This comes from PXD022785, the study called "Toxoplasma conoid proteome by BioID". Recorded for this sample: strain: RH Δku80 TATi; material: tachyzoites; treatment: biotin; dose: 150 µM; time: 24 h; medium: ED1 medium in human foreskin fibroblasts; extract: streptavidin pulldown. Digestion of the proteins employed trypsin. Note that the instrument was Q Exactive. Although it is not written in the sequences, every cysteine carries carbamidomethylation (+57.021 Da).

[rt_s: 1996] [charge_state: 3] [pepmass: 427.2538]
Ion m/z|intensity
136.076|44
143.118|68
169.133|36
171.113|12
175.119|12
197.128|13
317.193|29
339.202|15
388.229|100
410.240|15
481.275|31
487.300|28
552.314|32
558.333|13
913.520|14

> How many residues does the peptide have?
Its length is 15 residues.

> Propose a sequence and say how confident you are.
AVPVAAAAAAVAAAR (prob. 99%)

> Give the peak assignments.
y1 (175.119); y3 (317.193); y4 (388.229); y5 (487.300); y6 (558.333); y11 (913.520); b2 (171.113); a2 (143.118); internal-VP-28 (169.133); internal-VP (197.128); internal-PVAA (339.202); internal-PVAAA (410.240); internal-PVAAAA (481.275)